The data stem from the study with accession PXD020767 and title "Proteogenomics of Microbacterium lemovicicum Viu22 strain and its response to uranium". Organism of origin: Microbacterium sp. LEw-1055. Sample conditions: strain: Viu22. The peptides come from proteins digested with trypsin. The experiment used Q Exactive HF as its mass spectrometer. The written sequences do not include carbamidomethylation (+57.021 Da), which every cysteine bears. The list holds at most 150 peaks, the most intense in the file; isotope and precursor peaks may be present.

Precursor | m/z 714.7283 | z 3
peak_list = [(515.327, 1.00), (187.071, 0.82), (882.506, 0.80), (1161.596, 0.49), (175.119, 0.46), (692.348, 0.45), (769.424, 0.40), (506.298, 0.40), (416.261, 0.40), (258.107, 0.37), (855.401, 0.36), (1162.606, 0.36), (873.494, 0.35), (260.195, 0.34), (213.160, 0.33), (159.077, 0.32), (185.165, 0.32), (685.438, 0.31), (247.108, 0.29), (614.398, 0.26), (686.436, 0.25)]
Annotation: 159.077: int EG-CO, 175.119: y1, 185.165: int LV-CO, 187.071: int EG, 213.160: int LV, 416.261: y4, 515.327: y5, 614.398: y6, 685.438: y7, 686.436: y7 isotope, 769.424: b7, 873.494: y9, 882.506: b8, 1161.596: y13, 1162.606: y13 isotope
Call: LAREEGLLVGGSSGMAVVGALR
P(correct): 0.90
Lower-ranked matches: -
Calculated mass: 2141.1627 Da
Cleavages seen: 9 of 21
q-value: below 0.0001